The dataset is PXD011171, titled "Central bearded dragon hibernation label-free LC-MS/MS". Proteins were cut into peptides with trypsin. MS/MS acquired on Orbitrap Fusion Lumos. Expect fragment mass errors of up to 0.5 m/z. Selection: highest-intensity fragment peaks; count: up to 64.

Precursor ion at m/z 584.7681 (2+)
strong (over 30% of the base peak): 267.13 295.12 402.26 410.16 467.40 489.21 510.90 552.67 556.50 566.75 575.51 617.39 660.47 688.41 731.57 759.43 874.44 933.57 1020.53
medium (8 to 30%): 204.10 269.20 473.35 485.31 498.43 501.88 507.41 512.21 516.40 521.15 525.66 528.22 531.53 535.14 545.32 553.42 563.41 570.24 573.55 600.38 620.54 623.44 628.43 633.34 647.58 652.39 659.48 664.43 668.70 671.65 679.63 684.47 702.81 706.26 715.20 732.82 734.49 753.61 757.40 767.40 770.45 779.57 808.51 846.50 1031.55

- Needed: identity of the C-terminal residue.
  The residue is glutamine (Q).

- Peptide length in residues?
  11 residues long.

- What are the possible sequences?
  M[Oxidation]FDAAKSPTGQ 99%

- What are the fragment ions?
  [(204.10, "y_2"), (402.26, "y_4"), (489.21, "y_5"), (617.39, "y_6"), (688.41, "y_7"), (759.43, "y_8"), (874.44, "y_9"), (295.12, "b_2"), (410.16, "b_3"), (767.40, "b_7"), (600.38, "y_6-NH3"), (846.50, "b_8-H2O"), (267.13, "a_2"), (652.39, "a_6"), (575.51, "p-H2O(2+)")]

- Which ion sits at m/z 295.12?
  At m/z 295.12 the ion is b_2, which denotes the first 2 residues (MF), charge 1+.

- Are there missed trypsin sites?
  Missed cleavages: 1; C-terminal to K6.

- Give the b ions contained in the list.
  b2, b3 and b7.

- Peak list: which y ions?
  y2, y4, y5, y6, y7, y8 and y9.